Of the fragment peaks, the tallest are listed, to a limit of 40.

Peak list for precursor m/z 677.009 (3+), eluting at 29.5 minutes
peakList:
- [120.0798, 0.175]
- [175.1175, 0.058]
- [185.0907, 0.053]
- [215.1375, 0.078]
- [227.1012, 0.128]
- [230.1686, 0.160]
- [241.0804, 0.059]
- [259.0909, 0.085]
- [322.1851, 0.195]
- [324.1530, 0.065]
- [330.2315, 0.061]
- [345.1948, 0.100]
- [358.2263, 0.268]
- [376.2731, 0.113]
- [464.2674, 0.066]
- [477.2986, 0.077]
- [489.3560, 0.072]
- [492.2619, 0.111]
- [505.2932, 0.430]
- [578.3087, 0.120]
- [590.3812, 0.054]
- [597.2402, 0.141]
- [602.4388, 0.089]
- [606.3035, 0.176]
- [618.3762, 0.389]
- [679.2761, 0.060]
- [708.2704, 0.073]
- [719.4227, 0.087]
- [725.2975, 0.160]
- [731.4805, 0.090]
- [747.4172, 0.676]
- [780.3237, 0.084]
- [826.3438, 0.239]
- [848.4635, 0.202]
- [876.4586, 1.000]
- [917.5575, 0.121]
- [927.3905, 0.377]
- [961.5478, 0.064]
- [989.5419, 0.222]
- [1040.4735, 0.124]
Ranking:
- [TMT6plex]-QFLEELLTTQC[Carbamidomethyl]DRF (secure)
Modifications: a TMT 6/10/11-plex tag on the N-terminus and carbamidomethylation on C11; Molecular formula: C87[13C]4H142N21[15N]O28S; Explained intensity: 78%; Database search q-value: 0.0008; Cleavage: one end was not made by the enzyme; Residues the ladder does not order: C11-D12, R13-F14
Peak annotations: [(322.1851, "y_2"), (597.2402, "y_4"), (725.2975, "y_5"), (826.3438, "y_6"), (927.3905, "y_7"), (1040.4735, "y_8"), (358.2263, "b_1"), (505.2932, "b_2"), (618.3762, "b_3"), (747.4172, "b_4"), (876.4586, "b_5"), (989.5419, "b_6"), (708.2704, "y_5-NH3"), (330.2315, "a_1"), (477.2986, "a_2"), (590.3812, "a_3"), (719.4227, "a_4"), (848.4635, "a_5"), (961.5478, "a_6"), (215.1375, "int. LT"), (241.0804, "int. EE-H2O"), (259.0909, "int. EE"), (120.0798, "Imm-F"), (230.1686, "cleaved tag")]

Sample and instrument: Protein digestion was performed with trypsin. Fragmentation: HCD.